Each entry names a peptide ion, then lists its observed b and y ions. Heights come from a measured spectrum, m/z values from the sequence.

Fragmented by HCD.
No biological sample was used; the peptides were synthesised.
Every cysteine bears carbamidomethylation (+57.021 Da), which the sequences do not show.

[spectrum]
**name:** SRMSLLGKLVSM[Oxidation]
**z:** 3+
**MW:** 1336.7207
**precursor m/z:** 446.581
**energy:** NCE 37
mz=166.053 | ab=51.4 | ion=y1,
mz=244.140 | ab=13.2 | ion=b2,
mz=253.085 | ab=37.7 | ion=y2,
mz=352.154 | ab=6.1 | ion=y3,
mz=375.181 | ab=9.1 | ion=b3,
mz=462.213 | ab=74.0 | ion=b4,
mz=465.238 | ab=3.4 | ion=y4,
mz=493.794 | ab=12.5 | ion=b9++,
mz=575.297 | ab=100.0 | ion=b5,
mz=593.333 | ab=5.1 | ion=y5,
mz=650.354 | ab=30.8 | ion=y6,
mz=688.381 | ab=17.1 | ion=b6,
mz=745.403 | ab=21.3 | ion=b7,
mz=763.438 | ab=17.8 | ion=y7,
mz=873.497 | ab=12.5 | ion=b8

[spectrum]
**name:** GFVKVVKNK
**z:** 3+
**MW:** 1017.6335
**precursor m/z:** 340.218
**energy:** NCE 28
mz=147.113 | ab=44.7 | ion=y1,
mz=205.097 | ab=18.9 | ion=b2,
mz=261.156 | ab=48.5 | ion=y2,
mz=358.245 | ab=53.3 | ion=y6++,
mz=389.251 | ab=39.6 | ion=y3,
mz=407.779 | ab=51.6 | ion=y7++,
mz=488.319 | ab=35.1 | ion=y4,
mz=587.388 | ab=100.0 | ion=y5,
mz=715.482 | ab=17.8 | ion=y6

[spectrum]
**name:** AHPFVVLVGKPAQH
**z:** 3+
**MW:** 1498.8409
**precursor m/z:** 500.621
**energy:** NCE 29
mz=156.077 | ab=18.9 | ion=y1,
mz=209.103 | ab=100.0 | ion=b2,
mz=226.616 | ab=1.1 | ion=y4++,
mz=227.116 | ab=0.1 | ion=b4++,
mz=276.650 | ab=0.1 | ion=b5++,
mz=284.135 | ab=2.1 | ion=y2,
mz=290.664 | ab=0.6 | ion=y5++,
mz=306.156 | ab=0.8 | ion=b3,
mz=319.174 | ab=1.5 | ion=y6++,
mz=326.184 | ab=0.8 | ion=b6++,
mz=355.172 | ab=1.3 | ion=y3,
mz=368.709 | ab=3.4 | ion=y7++,
mz=382.726 | ab=0.9 | ion=b7++,
mz=425.251 | ab=3.5 | ion=y8++,
mz=432.261 | ab=0.2 | ion=b8++,
mz=452.225 | ab=27.2 | ion=y4,
mz=453.224 | ab=6.0 | ion=b4,
mz=474.785 | ab=1.9 | ion=y9++,
mz=524.319 | ab=4.4 | ion=y10++,
mz=524.819 | ab=1.8 | ion=b10++,
mz=552.293 | ab=5.9 | ion=b5,
mz=580.320 | ab=3.5 | ion=y5,
mz=597.853 | ab=3.0 | ion=y11++,
mz=637.342 | ab=25.0 | ion=y6,
mz=646.380 | ab=38.0 | ion=y12++,
mz=651.361 | ab=9.8 | ion=b6,
mz=672.893 | ab=0.4 | ion=b13++,
mz=736.410 | ab=15.3 | ion=y7,
mz=764.445 | ab=5.4 | ion=b7,
mz=849.494 | ab=10.6 | ion=y8,
mz=863.514 | ab=1.6 | ion=b8,
mz=920.535 | ab=0.6 | ion=b9,
mz=948.562 | ab=7.4 | ion=y9,
mz=1047.631 | ab=2.9 | ion=y10,
mz=1048.630 | ab=1.5 | ion=b10,
mz=1194.699 | ab=0.5 | ion=y11

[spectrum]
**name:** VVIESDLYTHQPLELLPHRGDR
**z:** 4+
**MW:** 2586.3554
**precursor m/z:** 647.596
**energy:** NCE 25
mz=175.119 | ab=3.0 | ion=y1,
mz=199.144 | ab=30.0 | ion=b2,
mz=312.228 | ab=3.7 | ion=b3,
mz=441.271 | ab=1.2 | ion=b4,
mz=482.278 | ab=0.9 | ion=y8++,
mz=523.287 | ab=1.6 | ion=y13+++,
mz=556.969 | ab=1.7 | ion=y14+++,
mz=611.324 | ab=3.3 | ion=y15+++,
mz=643.325 | ab=2.1 | ion=b11++,
mz=643.330 | ab=2.1 | ion=b6,
mz=649.018 | ab=7.0 | ion=y16+++,
mz=651.867 | ab=6.1 | ion=y11++,
mz=687.361 | ab=2.2 | ion=y17+++,
mz=715.897 | ab=2.2 | ion=y12++,
mz=716.371 | ab=25.3 | ion=y18+++,
mz=737.380 | ab=0.8 | ion=y6,
mz=759.385 | ab=43.9 | ion=y19+++,
mz=784.426 | ab=3.8 | ion=y13++,
mz=797.080 | ab=100.0 | ion=y20+++,
mz=830.103 | ab=6.2 | ion=y21+++,
mz=834.950 | ab=3.7 | ion=y14++,
mz=916.482 | ab=4.0 | ion=y15++,
mz=1074.053 | ab=1.7 | ion=y18++

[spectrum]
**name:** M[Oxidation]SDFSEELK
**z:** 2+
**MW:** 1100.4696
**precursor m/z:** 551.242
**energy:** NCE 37
mz=147.113 | ab=60.6 | ion=y1,
mz=235.075 | ab=37.2 | ion=b2,
mz=260.197 | ab=80.4 | ion=y2,
mz=350.102 | ab=16.9 | ion=b3,
mz=376.695 | ab=6.0 | ion=y6++,
mz=389.239 | ab=26.0 | ion=y3,
mz=497.170 | ab=2.8 | ion=b4,
mz=518.282 | ab=31.5 | ion=y4,
mz=584.202 | ab=1.3 | ion=b5,
mz=605.314 | ab=100.0 | ion=y5,
mz=713.245 | ab=0.8 | ion=b6,
mz=752.383 | ab=53.9 | ion=y6,
mz=867.409 | ab=32.5 | ion=y7,
mz=954.441 | ab=22.8 | ion=y8

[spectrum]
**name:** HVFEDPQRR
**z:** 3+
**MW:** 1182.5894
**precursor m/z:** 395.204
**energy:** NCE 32
mz=175.119 | ab=27.9 | ion=y1,
mz=237.135 | ab=21.2 | ion=b2,
mz=278.669 | ab=100.0 | ion=y4++,
mz=331.220 | ab=1.3 | ion=y2,
mz=336.183 | ab=2.8 | ion=y5++,
mz=384.203 | ab=3.4 | ion=b3,
mz=459.279 | ab=2.9 | ion=y3,
mz=474.238 | ab=13.3 | ion=y7++,
mz=523.773 | ab=11.0 | ion=y8++,
mz=556.331 | ab=3.0 | ion=y4,
mz=628.273 | ab=3.5 | ion=b5

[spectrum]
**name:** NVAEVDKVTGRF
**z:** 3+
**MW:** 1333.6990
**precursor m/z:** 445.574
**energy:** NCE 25
mz=166.086 | ab=66.8 | ion=y1,
mz=214.119 | ab=9.6 | ion=b2,
mz=240.632 | ab=2.6 | ion=y4++,
mz=290.166 | ab=2.5 | ion=y5++,
mz=379.209 | ab=6.7 | ion=y3,
mz=411.727 | ab=5.5 | ion=y7++,
mz=461.261 | ab=6.5 | ion=y8++,
mz=480.257 | ab=13.6 | ion=y4,
mz=513.267 | ab=3.1 | ion=b5,
mz=525.783 | ab=12.8 | ion=y9++,
mz=561.301 | ab=100.0 | ion=y10++,
mz=579.325 | ab=10.9 | ion=y5,
mz=585.317 | ab=22.5 | ion=b11++,
mz=610.835 | ab=14.9 | ion=y11++,
mz=822.447 | ab=5.0 | ion=y7

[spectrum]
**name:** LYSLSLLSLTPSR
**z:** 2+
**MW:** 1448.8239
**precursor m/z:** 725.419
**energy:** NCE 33
mz=175.119 | ab=8.4 | ion=y1,
mz=262.151 | ab=1.8 | ion=y2,
mz=277.155 | ab=45.4 | ion=b2,
mz=359.204 | ab=49.4 | ion=y3,
mz=364.187 | ab=37.5 | ion=b3,
mz=387.229 | ab=0.3 | ion=y7++,
mz=460.251 | ab=47.1 | ion=y4,
mz=477.271 | ab=3.5 | ion=b4,
mz=564.303 | ab=5.5 | ion=b5,
mz=573.336 | ab=28.7 | ion=y5,
mz=660.367 | ab=100.0 | ion=y6,
mz=668.877 | ab=0.4 | ion=y12++,
mz=677.387 | ab=4.1 | ion=b6,
mz=773.452 | ab=74.3 | ion=y7,
mz=790.471 | ab=1.0 | ion=b7,
mz=877.503 | ab=0.6 | ion=b8,
mz=886.536 | ab=32.1 | ion=y8,
mz=973.568 | ab=59.8 | ion=y9,
mz=1086.652 | ab=15.3 | ion=y10,
mz=1173.684 | ab=53.2 | ion=y11,
mz=1336.747 | ab=3.6 | ion=y12

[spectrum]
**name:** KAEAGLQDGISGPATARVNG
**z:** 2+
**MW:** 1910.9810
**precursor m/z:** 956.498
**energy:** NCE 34
mz=200.139 | ab=14.1 | ion=b2,
mz=329.182 | ab=22.3 | ion=b3,
mz=400.219 | ab=22.1 | ion=b4,
mz=445.252 | ab=8.9 | ion=y4,
mz=457.241 | ab=15.6 | ion=b5,
mz=516.289 | ab=16.1 | ion=y5,
mz=564.288 | ab=2.2 | ion=b12++,
mz=570.325 | ab=28.1 | ion=b6,
mz=617.337 | ab=15.5 | ion=y6,
mz=688.374 | ab=5.3 | ion=y7,
mz=698.383 | ab=14.5 | ion=b7,
mz=785.426 | ab=31.9 | ion=y8,
mz=812.426 | ab=3.5 | ion=b17++,
mz=813.410 | ab=22.9 | ion=b8,
mz=842.448 | ab=50.7 | ion=y9,
mz=870.432 | ab=5.3 | ion=b9,
mz=918.982 | ab=6.3 | ion=b19++,
mz=929.480 | ab=100.0 | ion=y10,
mz=983.516 | ab=8.8 | ion=b10,
mz=1042.564 | ab=14.5 | ion=y11,
mz=1070.548 | ab=4.8 | ion=b11,
mz=1099.585 | ab=99.3 | ion=y12,
mz=1214.612 | ab=48.1 | ion=y13,
mz=1295.659 | ab=4.2 | ion=b14,
mz=1342.671 | ab=35.0 | ion=y14,
mz=1455.755 | ab=6.4 | ion=y15,
mz=1512.776 | ab=10.0 | ion=y16,
mz=1583.814 | ab=4.6 | ion=y17

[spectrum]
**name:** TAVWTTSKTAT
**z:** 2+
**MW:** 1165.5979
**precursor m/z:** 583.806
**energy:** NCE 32
mz=120.066 | ab=11.9 | ion=y1,
mz=173.092 | ab=100.0 | ion=b2,
mz=191.103 | ab=4.1 | ion=y2,
mz=272.160 | ab=33.6 | ion=b3,
mz=292.150 | ab=0.9 | ion=y3,
mz=420.245 | ab=10.7 | ion=y4,
mz=438.235 | ab=0.6 | ion=b8++,
mz=448.230 | ab=3.2 | ion=y8++,
mz=458.240 | ab=10.9 | ion=b4,
mz=488.759 | ab=4.9 | ion=b9++,
mz=507.277 | ab=15.1 | ion=y5,
mz=559.287 | ab=3.6 | ion=b5,
mz=608.325 | ab=24.3 | ion=y6,
mz=709.373 | ab=47.2 | ion=y7,
mz=875.462 | ab=5.4 | ion=b8,
mz=895.452 | ab=37.9 | ion=y8,
mz=976.510 | ab=5.0 | ion=b9,
mz=994.520 | ab=7.1 | ion=y9,
mz=1047.547 | ab=0.8 | ion=b10

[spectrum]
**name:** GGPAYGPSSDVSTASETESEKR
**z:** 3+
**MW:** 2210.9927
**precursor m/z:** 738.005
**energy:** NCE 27
mz=175.119 | ab=3.8 | ion=y1,
mz=212.103 | ab=16.3 | ion=b3,
mz=283.140 | ab=21.6 | ion=b4,
mz=303.214 | ab=3.4 | ion=y2,
mz=446.203 | ab=16.6 | ion=b5,
mz=503.225 | ab=8.2 | ion=b6,
mz=648.331 | ab=1.8 | ion=y5,
mz=662.323 | ab=1.9 | ion=y12++,
mz=719.836 | ab=2.6 | ion=y13++,
mz=749.379 | ab=3.3 | ion=y6,
mz=763.352 | ab=2.4 | ion=y14++,
mz=855.395 | ab=44.6 | ion=y16++,
mz=883.906 | ab=100.0 | ion=y17++,
mz=965.437 | ab=54.5 | ion=y18++,
mz=965.453 | ab=54.5 | ion=y8,
mz=1000.956 | ab=5.4 | ion=y19++,
mz=1036.491 | ab=3.3 | ion=y9,
mz=1137.538 | ab=2.4 | ion=y10,
mz=1224.570 | ab=5.6 | ion=y11

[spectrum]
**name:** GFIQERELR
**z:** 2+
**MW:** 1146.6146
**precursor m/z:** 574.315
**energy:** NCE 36
mz=175.119 | ab=100.0 | ion=y1,
mz=205.097 | ab=29.4 | ion=b2,
mz=287.177 | ab=17.0 | ion=y4++,
mz=288.203 | ab=76.2 | ion=y2,
mz=318.181 | ab=7.2 | ion=b3,
mz=417.246 | ab=5.1 | ion=y3,
mz=472.270 | ab=6.9 | ion=y7++,
mz=731.383 | ab=7.1 | ion=b6,
mz=860.426 | ab=35.8 | ion=b7